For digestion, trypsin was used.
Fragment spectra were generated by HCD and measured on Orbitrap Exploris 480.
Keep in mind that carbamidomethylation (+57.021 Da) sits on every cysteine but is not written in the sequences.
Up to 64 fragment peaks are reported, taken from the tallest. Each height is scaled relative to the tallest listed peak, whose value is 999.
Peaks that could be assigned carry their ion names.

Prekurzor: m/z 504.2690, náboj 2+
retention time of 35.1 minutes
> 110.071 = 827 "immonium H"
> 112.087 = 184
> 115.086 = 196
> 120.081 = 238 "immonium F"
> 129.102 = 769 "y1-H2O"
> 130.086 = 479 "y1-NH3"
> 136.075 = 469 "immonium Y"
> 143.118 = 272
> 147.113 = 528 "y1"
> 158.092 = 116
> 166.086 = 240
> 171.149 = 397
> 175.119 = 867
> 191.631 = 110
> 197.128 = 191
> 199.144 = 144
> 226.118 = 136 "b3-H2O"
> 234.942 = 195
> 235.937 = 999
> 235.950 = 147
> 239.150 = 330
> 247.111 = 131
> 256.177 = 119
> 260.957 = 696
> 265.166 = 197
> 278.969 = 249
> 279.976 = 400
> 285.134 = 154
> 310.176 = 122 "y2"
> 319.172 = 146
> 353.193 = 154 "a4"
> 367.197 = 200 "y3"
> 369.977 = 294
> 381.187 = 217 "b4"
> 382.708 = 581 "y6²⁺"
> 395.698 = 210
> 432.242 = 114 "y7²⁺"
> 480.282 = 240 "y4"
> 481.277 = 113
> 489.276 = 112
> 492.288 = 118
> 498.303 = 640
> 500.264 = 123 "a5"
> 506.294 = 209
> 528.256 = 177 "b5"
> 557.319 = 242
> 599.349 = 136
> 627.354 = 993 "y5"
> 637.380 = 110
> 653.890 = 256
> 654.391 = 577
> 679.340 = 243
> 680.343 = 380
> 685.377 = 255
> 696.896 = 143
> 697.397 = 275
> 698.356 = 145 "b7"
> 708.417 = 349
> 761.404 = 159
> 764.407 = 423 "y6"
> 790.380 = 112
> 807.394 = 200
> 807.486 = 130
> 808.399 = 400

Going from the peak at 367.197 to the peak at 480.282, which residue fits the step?
Peak-to-peak difference 113.085; matches leucine or isoleucine (L/I), residue mass 113.084.

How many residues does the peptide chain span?
Residues: 9.

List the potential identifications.
GSVHFIGYK
Match confidence: near certain